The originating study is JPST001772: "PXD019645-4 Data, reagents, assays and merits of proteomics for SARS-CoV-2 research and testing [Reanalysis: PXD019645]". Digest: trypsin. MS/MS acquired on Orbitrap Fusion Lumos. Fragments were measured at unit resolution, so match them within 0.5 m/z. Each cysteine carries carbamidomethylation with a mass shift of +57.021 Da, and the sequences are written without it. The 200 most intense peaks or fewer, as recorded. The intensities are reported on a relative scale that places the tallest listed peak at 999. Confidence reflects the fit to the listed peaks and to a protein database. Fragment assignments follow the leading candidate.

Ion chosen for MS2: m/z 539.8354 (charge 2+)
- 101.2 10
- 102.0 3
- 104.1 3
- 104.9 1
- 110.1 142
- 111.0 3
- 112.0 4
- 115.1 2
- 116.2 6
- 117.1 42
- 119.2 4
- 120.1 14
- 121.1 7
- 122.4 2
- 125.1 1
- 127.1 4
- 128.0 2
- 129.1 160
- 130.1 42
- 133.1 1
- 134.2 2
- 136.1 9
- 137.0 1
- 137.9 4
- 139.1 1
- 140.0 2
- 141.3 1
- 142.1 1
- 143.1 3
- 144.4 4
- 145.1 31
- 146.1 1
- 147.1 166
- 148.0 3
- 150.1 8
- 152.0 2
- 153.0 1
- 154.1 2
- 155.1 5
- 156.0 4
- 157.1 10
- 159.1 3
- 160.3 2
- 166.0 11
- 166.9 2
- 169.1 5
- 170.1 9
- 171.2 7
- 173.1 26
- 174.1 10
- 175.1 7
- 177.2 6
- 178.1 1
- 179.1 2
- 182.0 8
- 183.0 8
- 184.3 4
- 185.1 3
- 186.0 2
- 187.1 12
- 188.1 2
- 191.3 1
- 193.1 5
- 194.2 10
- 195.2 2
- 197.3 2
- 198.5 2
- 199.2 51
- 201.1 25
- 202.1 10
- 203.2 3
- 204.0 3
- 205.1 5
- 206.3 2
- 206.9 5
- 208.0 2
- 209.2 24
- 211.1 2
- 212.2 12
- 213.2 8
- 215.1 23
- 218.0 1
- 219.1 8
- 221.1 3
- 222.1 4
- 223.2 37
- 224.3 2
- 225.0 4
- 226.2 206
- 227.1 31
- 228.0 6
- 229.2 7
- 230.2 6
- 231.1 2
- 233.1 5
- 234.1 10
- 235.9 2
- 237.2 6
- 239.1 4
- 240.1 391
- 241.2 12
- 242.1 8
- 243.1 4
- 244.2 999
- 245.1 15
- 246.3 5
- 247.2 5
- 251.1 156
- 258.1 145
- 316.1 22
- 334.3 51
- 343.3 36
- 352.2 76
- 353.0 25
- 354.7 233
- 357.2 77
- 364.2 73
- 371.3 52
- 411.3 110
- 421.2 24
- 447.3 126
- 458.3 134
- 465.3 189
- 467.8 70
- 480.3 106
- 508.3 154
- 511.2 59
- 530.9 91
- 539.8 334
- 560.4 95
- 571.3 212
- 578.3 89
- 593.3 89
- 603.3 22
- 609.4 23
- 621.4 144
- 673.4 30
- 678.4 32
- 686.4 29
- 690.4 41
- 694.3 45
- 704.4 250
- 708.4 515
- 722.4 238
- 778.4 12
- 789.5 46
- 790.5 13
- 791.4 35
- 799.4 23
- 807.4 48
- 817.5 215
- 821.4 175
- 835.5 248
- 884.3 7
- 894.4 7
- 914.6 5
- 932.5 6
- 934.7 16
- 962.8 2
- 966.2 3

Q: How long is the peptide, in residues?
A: Its length is 10 residues.

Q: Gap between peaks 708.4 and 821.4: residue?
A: They sit 113.0 apart, and that matches leucine or isoleucine (L/I) (residue mass 113.1).

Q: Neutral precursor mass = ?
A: It is 1077.656 Da, since (m/z − 1.00728) × 2 gives that value.

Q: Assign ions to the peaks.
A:
147.1,y1 +K
244.2,y2 +P
357.2,y3 +L
458.3,y4 +T
571.3,y5 +L
708.4,y6 +H
354.7,y6 2+
821.4,y7 +L
411.3,y7 2+
467.8,y8 2+ +L
145.1,b2 +GS
258.1,b3 +L
371.3,b4 +L
508.3,b5 +H
621.4,b6 +L
722.4,b7 +T
835.5,b8 +L
129.1,y1-H2O
226.2,y2-H2O
690.4,y6-H2O
240.1,b3-H2O
603.3,b6-H2O
704.4,b7-H2O
817.5,b8-H2O
117.1,a2
343.3,a4
480.3,a5
593.3,a6
530.9,p-H2O 2+
110.1,immonium H

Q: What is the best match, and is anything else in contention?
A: GSLLHLTLPK
ID confidence: 99%

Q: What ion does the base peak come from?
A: The peak at m/z 244.2 belongs to y2, i.e. the last 2 residues (PK), charge 1+.